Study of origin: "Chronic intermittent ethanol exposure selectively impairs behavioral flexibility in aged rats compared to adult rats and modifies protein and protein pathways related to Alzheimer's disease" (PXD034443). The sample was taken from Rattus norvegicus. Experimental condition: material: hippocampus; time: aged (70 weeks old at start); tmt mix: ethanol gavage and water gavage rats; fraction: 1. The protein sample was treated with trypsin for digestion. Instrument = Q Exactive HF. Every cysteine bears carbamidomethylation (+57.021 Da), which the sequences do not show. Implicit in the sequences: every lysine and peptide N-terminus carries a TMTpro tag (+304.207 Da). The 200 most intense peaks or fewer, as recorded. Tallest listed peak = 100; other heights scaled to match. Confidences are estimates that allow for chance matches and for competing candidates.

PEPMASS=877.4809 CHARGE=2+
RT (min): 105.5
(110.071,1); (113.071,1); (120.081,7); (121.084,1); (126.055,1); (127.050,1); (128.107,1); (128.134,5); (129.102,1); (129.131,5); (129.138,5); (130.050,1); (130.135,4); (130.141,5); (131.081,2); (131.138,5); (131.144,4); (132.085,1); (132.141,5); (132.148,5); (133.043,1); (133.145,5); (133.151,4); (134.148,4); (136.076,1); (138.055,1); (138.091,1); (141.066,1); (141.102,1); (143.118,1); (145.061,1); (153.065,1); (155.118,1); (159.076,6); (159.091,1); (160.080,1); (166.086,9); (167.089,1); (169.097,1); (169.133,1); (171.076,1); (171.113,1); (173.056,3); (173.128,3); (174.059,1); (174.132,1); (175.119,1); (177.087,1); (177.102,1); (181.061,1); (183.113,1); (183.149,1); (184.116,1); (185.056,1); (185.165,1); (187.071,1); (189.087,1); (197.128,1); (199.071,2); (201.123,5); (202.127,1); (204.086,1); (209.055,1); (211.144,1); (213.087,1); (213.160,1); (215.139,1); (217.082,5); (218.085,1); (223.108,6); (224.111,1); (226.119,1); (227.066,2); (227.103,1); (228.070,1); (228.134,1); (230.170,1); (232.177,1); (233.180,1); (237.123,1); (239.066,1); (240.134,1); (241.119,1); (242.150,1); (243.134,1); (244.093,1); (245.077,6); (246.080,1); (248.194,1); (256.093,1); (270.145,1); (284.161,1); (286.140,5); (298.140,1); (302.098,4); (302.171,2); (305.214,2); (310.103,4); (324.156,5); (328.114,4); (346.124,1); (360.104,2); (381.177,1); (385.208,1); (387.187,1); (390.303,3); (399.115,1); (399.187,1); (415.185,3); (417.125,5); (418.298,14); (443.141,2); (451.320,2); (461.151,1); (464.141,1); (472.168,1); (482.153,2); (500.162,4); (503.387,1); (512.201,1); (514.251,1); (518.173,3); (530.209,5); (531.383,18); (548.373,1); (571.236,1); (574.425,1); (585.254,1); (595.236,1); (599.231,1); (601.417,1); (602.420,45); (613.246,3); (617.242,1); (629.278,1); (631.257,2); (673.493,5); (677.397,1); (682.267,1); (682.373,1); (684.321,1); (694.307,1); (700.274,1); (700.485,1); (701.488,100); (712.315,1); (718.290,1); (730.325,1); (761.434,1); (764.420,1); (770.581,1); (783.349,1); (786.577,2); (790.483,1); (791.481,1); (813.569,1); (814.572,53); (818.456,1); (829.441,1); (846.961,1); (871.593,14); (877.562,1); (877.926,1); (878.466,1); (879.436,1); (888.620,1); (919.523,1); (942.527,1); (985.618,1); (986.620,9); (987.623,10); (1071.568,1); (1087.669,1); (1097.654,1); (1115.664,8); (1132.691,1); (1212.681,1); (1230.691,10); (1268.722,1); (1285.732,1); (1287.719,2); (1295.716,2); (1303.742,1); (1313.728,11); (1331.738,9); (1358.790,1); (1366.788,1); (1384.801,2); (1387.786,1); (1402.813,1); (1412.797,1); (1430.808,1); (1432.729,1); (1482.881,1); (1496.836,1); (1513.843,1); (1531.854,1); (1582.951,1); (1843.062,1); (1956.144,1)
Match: LIAVIGDEDTVTGF - 0.99
Theoretical neutral mass: 1752.9470 Da
Precursor error: +0.1 ppm
Matched intensity: 85%
Bonds covered: 13 of 13
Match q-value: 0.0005
Organism: Rattus norvegicus
Observed mass: 1752.947 Da
Stretches of unproven order: none
Fragment assignments:
* 120.081 = imm(F)
* 121.084 = imm(F) 13C
* 128.134 = reporter ion
* 129.131 = reporter ion
* 129.138 = reporter ion
* 130.135 = reporter ion
* 130.141 = reporter ion
* 131.081 = internal-TG-CO
* 131.138 = reporter ion
* 131.144 = reporter ion
* 132.085 = internal-TG-CO 13C
* 132.141 = reporter ion
* 132.148 = reporter ion
* 133.145 = reporter ion
* 133.151 = reporter ion
* 134.148 = reporter ion
* 141.066 = internal-TG-H2O
* 143.118 = internal-AV-CO
* 145.061 = internal-GD-CO
* 159.076 = internal-TG
* 160.080 = internal-TG 13C
* 166.086 = y1
* 167.089 = y1 13C
* 171.113 = internal-AV
* 173.056 = internal-GD
* 173.128 = internal-TV-CO
* 174.059 = internal-GD 13C
* 174.132 = internal-TV-CO 13C
* 183.113 = internal-TV-H2O
* 184.116 = internal-TV-H2O 13C
* 185.165 = internal-VI-CO
* 189.087 = internal-DT-CO
* 199.071 = internal-DT-H2O
* 201.123 = internal-TV
* 202.127 = internal-TV 13C
* 213.160 = internal-VI
* 217.082 = internal-DT
* 218.085 = internal-DT 13C
* 223.108 = y2
* 224.111 = y2 13C
* 227.066 = internal-DE-H2O
* 228.070 = internal-DE-H2O 13C
* 245.077 = internal-DE
* 246.080 = internal-DE 13C
* 284.161 = internal-TVT-H2O
* 286.140 = internal-IGD
* 302.098 = internal-GDE
* 302.171 = internal-TVT
* 305.214 = whole tag
* 324.156 = y3
* 328.114 = internal-EDT-H2O
* 346.124 = internal-EDT
* 360.104 = internal-DED
* 385.208 = internal-VIGD
* 390.303 = a1
* 415.185 = internal-IGDE
* 417.125 = internal-GDED
* 418.298 = b1
* 461.151 = internal-DEDT
* 503.387 = a2
* 531.383 = b2
* 574.425 = a3
* 602.420 = b3
* 673.493 = a4
* 701.488 = b4
* 786.577 = a5
* 814.572 = b5
* 871.593 = b6
* 986.620 = b7
* 987.623 = b7 13C
* 1087.669 = a8
* 1097.654 = b8-H2O
* 1115.664 = b8
* 1212.681 = b9-H2O
* 1230.691 = b9
* 1303.742 = a10
* 1313.728 = b10-H2O
* 1331.738 = b10
* 1402.813 = a11
* 1412.797 = b11-H2O
* 1430.808 = b11
* 1513.843 = b12-H2O
* 1531.854 = b12